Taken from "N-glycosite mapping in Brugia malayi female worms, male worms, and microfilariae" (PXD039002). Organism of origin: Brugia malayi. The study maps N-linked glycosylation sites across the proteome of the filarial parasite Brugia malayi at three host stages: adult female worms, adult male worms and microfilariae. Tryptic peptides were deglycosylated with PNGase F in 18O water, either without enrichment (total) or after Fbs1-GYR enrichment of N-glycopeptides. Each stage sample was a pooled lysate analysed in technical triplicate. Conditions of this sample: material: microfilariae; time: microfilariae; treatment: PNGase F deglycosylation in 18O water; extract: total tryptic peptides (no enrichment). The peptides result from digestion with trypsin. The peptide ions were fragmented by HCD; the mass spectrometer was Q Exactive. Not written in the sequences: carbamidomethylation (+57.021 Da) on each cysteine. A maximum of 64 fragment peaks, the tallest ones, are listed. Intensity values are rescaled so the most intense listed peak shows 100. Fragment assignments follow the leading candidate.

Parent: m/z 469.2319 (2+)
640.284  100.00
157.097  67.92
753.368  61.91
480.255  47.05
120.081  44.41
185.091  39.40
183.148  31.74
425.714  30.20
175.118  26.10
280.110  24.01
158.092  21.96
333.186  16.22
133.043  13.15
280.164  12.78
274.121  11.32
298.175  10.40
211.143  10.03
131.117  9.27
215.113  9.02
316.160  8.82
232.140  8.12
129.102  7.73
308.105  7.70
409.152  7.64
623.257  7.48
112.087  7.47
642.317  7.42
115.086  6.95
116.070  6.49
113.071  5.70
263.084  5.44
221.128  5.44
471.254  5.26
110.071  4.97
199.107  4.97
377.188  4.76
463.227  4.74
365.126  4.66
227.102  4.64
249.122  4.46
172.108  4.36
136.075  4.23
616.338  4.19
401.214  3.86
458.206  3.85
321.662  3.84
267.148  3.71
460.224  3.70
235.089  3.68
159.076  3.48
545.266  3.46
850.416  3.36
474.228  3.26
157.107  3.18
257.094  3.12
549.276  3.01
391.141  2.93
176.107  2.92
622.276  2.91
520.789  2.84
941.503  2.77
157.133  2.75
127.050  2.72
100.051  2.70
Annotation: 175.118 y1; 232.140 y2; 333.186 y3; 480.255 y4; 640.284 y5; 753.368 y6; 377.188 y6^2+; 850.416 y7; 425.714 y7^2+; 185.091 b2; 298.175 b3; 458.206 b4; 157.107 y1-H2O; 158.092 y1-NH3; 215.113 y2-NH3; 316.160 y3-NH3; 463.227 y4-NH3; 622.276 y5-H2O; 623.257 y5-NH3; 280.164 b3-H2O; 157.097 a2; 460.224 precursor-H2O^2+; 159.076 internal-TG; 183.148 internal-PL-CO; 211.143 internal-PL; 221.128 internal-FT-CO; 249.122 internal-FT; 274.121 internal-LC; 280.110 internal-CF-CO; 308.105 internal-CF; 391.141 internal-CFT-H2O; 409.152 internal-CFT; 112.087 Imm-R-NH3; 120.081 Imm-F; 133.043 Imm-C(cam)
Ranked matches:
  SPLCFTGR, probability 0.99
Calculated mass: 936.4487 Da
Share of listed intensity explained: 84%
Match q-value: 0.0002
From protein: Adenylosuccinate lyase (bma-adsl-1, A0A0I9N4H5)
Position in protein: 443-450
Precursor neutral mass: 936.449 Da
Order not fixed by the main ion series: none